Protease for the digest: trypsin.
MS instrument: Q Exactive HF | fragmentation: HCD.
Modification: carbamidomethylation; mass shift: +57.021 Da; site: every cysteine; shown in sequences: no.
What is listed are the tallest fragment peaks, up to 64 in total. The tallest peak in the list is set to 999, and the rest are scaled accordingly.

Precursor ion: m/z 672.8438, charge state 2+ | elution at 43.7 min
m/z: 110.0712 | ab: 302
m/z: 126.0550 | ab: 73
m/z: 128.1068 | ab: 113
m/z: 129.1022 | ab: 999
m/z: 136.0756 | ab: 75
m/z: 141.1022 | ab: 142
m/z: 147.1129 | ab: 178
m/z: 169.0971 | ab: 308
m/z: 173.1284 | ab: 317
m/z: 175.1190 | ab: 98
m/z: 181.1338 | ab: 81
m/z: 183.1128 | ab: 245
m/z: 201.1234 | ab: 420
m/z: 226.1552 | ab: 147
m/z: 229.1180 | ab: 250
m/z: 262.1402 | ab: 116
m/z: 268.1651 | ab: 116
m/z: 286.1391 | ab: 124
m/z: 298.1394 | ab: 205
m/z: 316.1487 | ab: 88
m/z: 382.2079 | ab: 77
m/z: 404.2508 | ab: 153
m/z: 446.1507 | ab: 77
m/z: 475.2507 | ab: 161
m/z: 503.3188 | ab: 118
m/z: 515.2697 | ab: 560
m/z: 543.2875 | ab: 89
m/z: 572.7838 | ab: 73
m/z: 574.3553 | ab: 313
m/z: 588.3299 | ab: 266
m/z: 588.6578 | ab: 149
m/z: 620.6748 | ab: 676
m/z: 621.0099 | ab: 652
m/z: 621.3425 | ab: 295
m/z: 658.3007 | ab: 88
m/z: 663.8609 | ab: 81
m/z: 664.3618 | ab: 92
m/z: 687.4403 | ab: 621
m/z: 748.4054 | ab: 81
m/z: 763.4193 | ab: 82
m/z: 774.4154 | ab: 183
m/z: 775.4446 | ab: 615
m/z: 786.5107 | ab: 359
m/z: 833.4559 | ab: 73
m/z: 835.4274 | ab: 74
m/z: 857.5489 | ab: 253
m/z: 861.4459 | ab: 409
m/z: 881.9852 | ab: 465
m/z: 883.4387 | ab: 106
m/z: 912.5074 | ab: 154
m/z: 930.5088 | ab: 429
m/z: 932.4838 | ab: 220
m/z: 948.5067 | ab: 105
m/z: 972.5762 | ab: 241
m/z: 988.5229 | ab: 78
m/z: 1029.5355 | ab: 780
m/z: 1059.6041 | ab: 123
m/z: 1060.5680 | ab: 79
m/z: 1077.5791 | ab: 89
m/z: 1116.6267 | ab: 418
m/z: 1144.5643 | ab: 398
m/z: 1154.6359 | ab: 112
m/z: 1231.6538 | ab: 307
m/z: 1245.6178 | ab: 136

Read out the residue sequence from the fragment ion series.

Taking the precursor at m/z 672.8438 with its charge of 2+, we get a neutral mass of 1343.673 Da.

y series (read from the C-terminus; start 19.018, water plus a proton):
y1 147.1129: +128.0951 = K
y2 262.1402: +115.0273 = D
y4 475.2507: +213.1105 = a gap, perhaps G + R, or N + V
y5 588.3299: +113.0792 = L/I
y6 774.4154: +186.0855 = W
y7 861.4459: +87.0305 = S
y8 932.4838: +71.0379 = A
y9 1029.5355: +97.0517 = P
y10 1144.5643: +115.0288 = D
y11 1245.6178: +101.0535 = T
From the last y ion up to MH+: 99.06 = V

b series (read from the N-terminus; start 1.007, a proton):
b2 201.1234: +200.1161 = a gap, perhaps L/I + S, or T + V
b3 316.1487: +115.0253 = D

That gives VTDPASWL<gap 213.1105>DK; these steps do not settle the rest. Any L could be I.

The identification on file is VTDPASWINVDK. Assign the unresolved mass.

213.1105 Da is NV, whose residues add up to 213.111.
Peptide mass: 1343.672 Da (calculated).

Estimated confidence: secure
Ion assignments: 147.1129: y1 +K; 262.1402: y2 +D; 475.2507: y4 +NV; 588.3299: y5 +I; 774.4154: y6 +W; 861.4459: y7 +S; 932.4838: y8 +A; 1029.5355: y9 +P; 515.2697: y9++; 1144.5643: y10 +D; 572.7838: y10++; 1245.6178: y11 +T; 201.1234: b2 +VT; 316.1487: b3 +D; 129.1022: y1-H2O; 183.1128: b2-H2O; 298.1394: b3-H2O; 173.1284: a2
Another precursor seems to contribute: LDGSDAVIAVSGIK (2+), giving 229.1180: b2; 286.1391: b3; 404.2508: y4; 503.3188: y5; 574.3553: y6; 658.3007: b7; 687.4403: y7; 786.5107: y8; 857.5489: y9; 972.5762: y10; 1059.6041: y11; 1116.6267: y12; 1231.6538: y13